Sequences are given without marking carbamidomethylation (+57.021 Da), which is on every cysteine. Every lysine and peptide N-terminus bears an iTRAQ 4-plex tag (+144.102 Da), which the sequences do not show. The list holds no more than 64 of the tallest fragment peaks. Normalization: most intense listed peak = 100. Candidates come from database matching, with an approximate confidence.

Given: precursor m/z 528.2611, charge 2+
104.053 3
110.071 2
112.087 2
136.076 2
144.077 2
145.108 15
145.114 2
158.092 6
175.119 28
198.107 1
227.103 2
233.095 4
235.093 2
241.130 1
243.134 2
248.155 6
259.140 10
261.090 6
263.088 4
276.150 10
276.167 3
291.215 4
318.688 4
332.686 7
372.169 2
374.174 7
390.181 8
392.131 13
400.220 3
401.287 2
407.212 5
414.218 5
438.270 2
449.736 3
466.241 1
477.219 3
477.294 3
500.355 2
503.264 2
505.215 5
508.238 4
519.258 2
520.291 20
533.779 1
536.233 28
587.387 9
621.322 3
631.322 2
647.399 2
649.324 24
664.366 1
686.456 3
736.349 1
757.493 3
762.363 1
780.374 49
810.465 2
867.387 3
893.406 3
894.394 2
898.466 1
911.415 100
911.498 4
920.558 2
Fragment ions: 104.053 [M immonium], 112.087 [R-NH3 immonium], 145.108 [intact tag], 158.092 [y1-NH3], 175.119 [y1], 233.095 [internal-MT], 243.134 [internal-EI], 248.155 [a1], 259.140 [y2-NH3], 261.090 [internal-ME], 276.150 [b1], 276.167 [y2], 374.174 [internal-MEI], 390.181 [y3-NH3], 407.212 [y3], 503.264 [y4-NH3], 505.215 [internal-MEIM], 508.238 [a3], 519.258 [precursor-H2O^2+], 520.291 [y4], 536.233 [b3], 631.322 [y5-H2O], 762.363 [y6-H2O], 780.374 [y6]
Possible identities:
  MMEIMTR, 0.99
Chemical formula: C40[13C]3H78N11[15N]O12S3 | Share of listed intensity explained: 49% | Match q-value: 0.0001 | Precursor neutral mass: 1054.508 Da | Order not fixed by the main ion series: M2-E3

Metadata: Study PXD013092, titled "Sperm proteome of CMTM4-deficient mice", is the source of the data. Sample source (organism): Mus musculus. Experimental condition: material: sperm; itraq mix: Cmtm4 knockout and wild type. Proteins were subjected to digestion with trypsin. MS instrument: Q Exactive.